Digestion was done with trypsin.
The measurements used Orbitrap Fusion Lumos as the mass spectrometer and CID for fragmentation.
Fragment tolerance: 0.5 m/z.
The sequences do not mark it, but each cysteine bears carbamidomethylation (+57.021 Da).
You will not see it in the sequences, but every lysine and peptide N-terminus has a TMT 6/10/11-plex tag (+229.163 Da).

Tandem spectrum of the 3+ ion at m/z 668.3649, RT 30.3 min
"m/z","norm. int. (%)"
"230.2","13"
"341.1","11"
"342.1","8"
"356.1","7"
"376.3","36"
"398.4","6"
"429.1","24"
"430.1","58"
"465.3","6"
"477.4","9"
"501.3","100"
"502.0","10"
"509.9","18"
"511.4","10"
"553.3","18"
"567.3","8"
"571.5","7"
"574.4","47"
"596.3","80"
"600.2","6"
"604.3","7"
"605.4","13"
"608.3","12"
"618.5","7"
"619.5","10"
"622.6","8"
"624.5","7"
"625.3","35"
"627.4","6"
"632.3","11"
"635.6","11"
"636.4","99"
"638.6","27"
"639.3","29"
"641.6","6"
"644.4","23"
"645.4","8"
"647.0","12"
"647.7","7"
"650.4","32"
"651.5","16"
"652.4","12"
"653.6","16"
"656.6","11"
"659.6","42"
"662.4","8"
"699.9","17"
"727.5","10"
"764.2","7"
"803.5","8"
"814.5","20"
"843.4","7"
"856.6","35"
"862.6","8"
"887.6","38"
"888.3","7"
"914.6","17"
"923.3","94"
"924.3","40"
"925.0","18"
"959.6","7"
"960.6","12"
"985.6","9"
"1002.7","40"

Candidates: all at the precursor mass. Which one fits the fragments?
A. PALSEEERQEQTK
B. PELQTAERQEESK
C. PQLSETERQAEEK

Answer: A

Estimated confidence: 99%
Annotation:
y7++	574.4
y1+	376.3
b6+	856.6
y8++	639.3
b6++	429.1
b12++	814.5
y6++	509.9
b10++	699.9
y3+	605.4
b9++	635.6
b3+	511.4
b5+	727.5
y2+	477.4
b7+	985.6
y5+	862.6
y11++	803.5
b8++	571.5
b11++	764.2
b2+	398.4